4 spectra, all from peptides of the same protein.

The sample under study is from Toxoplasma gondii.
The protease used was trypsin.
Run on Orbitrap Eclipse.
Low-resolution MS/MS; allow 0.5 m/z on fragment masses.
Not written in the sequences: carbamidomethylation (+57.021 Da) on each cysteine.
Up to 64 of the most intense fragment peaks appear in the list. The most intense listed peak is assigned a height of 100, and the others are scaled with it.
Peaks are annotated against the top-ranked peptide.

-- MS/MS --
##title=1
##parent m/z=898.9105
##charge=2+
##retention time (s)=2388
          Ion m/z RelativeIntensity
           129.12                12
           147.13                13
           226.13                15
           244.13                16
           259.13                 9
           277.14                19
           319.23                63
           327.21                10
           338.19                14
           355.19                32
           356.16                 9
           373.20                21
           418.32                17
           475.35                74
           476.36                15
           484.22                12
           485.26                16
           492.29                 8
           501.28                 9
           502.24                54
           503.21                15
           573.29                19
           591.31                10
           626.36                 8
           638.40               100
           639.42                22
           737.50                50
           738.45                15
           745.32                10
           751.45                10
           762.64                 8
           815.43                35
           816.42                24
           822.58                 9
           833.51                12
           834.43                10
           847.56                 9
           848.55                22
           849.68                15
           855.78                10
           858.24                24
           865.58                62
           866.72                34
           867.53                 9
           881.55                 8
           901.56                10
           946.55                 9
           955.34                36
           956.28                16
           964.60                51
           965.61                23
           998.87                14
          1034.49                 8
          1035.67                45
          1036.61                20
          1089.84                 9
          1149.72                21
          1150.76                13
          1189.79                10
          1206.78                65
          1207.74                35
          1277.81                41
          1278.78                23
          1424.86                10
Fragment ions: 638.40 = y6; 475.35 = y5; 1206.78 = y12; 319.23 = y3; 865.58 = y8; 502.24 = b4-H2O; 964.60 = y9; 737.50 = y7; 1035.67 = y10; 1277.81 = y13; 815.43 = b8-H2O; 1207.74 = y12 iso1; 866.72 = y8 iso1; 355.19 = b3-H2O; 1278.78 = y13 iso1; 965.61 = y9 iso1; 848.55 = y8-NH3; 639.42 = y6 iso1; 1149.72 = y11; 373.20 = b3; 1036.61 = y10 iso1; 573.29 = b5-H2O; 418.32 = y4; 244.13 = b2; 738.45 = y7 iso1; 476.36 = y5 iso1; 849.68 = y8-NH3 iso1; 226.13 = b2-H2O; 1150.76 = y11 iso1; 147.13 = y1; 129.12 = y1-H2O; 833.51 = b8; 1424.86 = y14; 591.31 = b5; 745.32 = b7-NH3; 847.56 = y8-H2O; 492.29 = a4
Peptide matches: {"ENEM[Oxidation]AGNAVQVYGVGDK": "99%"}

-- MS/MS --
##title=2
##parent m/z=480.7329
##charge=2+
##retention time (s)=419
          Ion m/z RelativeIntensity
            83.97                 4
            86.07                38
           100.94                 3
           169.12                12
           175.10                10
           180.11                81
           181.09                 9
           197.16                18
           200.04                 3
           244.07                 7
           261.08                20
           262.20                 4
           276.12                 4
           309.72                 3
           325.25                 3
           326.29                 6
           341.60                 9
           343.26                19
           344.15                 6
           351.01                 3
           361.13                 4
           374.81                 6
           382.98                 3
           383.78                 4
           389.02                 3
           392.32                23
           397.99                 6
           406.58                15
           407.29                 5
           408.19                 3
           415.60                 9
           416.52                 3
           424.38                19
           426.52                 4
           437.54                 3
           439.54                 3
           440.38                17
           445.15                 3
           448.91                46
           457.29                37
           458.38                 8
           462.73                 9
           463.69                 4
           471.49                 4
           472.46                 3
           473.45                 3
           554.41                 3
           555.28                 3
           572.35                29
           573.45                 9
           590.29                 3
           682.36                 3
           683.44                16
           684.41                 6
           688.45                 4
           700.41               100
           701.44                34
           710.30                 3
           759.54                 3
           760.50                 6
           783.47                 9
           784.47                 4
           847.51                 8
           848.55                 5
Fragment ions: 700.41 = y6; 457.29 = y4; 701.44 = y6 iso1; 572.35 = y5; 261.08 = b2; 424.38 = y7^2; 343.26 = y3; 683.44 = y6-NH3; 175.10 = y1; 573.45 = y5 iso1; 458.38 = y4 iso1; 847.51 = y7; 326.29 = y3-NH3; 684.41 = y6-NH3 iso1; 848.55 = y7 iso1; 682.36 = y6-H2O; 590.29 = a5; 325.25 = y3-H2O; 554.41 = y5-H2O
Peptide matches: {"LM[Oxidation]QDNPAR": "99%"}

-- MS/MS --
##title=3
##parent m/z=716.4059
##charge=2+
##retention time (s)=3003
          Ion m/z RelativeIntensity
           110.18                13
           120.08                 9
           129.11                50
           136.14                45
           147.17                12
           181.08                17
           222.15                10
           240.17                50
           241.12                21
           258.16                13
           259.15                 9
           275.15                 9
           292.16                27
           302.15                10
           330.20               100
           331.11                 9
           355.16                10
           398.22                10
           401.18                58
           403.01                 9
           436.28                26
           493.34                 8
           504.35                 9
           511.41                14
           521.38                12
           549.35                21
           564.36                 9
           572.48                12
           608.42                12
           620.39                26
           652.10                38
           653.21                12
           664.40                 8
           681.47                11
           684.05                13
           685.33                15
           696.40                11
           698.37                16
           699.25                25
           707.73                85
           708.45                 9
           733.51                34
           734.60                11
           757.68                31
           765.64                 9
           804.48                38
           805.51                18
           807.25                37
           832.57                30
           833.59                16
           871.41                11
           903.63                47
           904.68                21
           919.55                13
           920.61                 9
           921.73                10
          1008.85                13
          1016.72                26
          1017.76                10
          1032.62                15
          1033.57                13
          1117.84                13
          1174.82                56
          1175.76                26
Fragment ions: 707.73 = precursor-H2O^2; 1174.82 = y12; 129.11 = y1-H2O; 240.17 = b2-H2O; 903.63 = y9; 652.10 = y13^2; 733.51 = y7; 832.57 = y8; 1016.72 = y10; 436.28 = y4; 1175.76 = y12 iso1; 620.39 = y6; 549.35 = y5; 904.68 = y9 iso1; 833.59 = y8 iso1; 511.41 = b5-H2O; 258.16 = b2; 1117.84 = y11; 147.17 = y1; 572.48 = a6; 734.60 = y7 iso1; 681.47 = b7-H2O; 1017.76 = y10 iso1; 398.22 = b4-H2O
Peptide matches: {"EKGTLAVLALSSDK": "99%"}

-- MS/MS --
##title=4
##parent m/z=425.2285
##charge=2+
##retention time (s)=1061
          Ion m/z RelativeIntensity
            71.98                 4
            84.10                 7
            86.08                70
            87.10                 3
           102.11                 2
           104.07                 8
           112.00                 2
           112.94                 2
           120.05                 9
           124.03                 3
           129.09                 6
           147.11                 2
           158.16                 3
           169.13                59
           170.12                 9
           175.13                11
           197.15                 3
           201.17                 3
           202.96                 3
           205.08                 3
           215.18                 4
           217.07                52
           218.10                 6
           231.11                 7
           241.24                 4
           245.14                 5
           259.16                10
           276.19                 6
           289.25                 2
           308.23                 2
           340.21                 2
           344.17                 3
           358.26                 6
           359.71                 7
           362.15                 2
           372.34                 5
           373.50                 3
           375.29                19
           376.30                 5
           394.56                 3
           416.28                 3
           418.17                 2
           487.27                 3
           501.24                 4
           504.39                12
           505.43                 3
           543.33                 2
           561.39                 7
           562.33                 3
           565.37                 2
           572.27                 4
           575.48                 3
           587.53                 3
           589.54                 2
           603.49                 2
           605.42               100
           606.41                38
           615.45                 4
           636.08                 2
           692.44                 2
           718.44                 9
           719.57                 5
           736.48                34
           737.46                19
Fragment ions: 605.42 = y5; 217.07 = a2; 606.41 = y5 iso1; 736.48 = y6; 737.46 = y6 iso1; 375.29 = y3; 504.39 = y4; 175.13 = y1; 259.16 = y2-NH3; 718.44 = y6-H2O; 104.07 = Imm-M; 276.19 = y2; 358.26 = y3-NH3; 245.14 = b2; 719.57 = y6-H2O iso1; 376.30 = y3 iso1; 505.43 = y4 iso1; 158.16 = y1-NH3; 487.27 = y4-NH3
Peptide matches: {"IMTEVTR": "99%"}

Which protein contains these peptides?
ATP synthase subunit gamma, mitochondrial (TGME49_231910, A0A125YUH1).

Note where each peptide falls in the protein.
EKGTLAVLALSSDK (101-114), ENEMAGNAVQVYGVGDK (134-150), IMTEVTR (166-172), LMQDNPAR (187-194).

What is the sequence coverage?
The peptides cover 46 of the 314 residues, i.e. 15%.